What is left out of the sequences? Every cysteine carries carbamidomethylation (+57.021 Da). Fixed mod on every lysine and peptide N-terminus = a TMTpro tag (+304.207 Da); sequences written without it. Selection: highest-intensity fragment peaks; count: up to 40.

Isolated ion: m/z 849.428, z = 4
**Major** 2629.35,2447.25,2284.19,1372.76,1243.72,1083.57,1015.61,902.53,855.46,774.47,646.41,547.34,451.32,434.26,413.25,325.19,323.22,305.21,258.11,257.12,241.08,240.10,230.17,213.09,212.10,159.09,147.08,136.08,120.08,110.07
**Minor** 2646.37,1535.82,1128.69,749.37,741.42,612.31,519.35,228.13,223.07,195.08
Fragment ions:
147.08,y1+
434.26,b1+
547.34,b2+
646.41,b3+
774.47,b4+
902.53,b5+
1015.61,b6+
1128.69,b7+
1243.72,b8+
1372.76,b9+
1535.82,b10+
2284.19,b17+
2447.25,b18+
258.11,y2-H2O+
2629.35,b20-H2O+
519.35,a2+
213.09,internal PD
228.13,internal VQ
257.12,internal QQ
110.07,immonium H
136.08,immonium Y
159.09,immonium W
305.21,cleaved tag
Candidates: {"EIVQQLIDEYHAATRPDYISWGTQEQ": "high, 99%"}
PTMs: only the fixed ones; Chemical formula: C145[13C]7H229N37[15N]2O49; Calculated monoisotopic mass: 3393.6802 Da; Share of listed intensity explained: 72%

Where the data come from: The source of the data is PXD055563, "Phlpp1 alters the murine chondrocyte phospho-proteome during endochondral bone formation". This one is from Mus musculus. Sample details: material: chondrocytes; extract: total protein (unenriched); fraction: 07. Cleavage enzyme: trypsin. Which instrument? Orbitrap Fusion Lumos.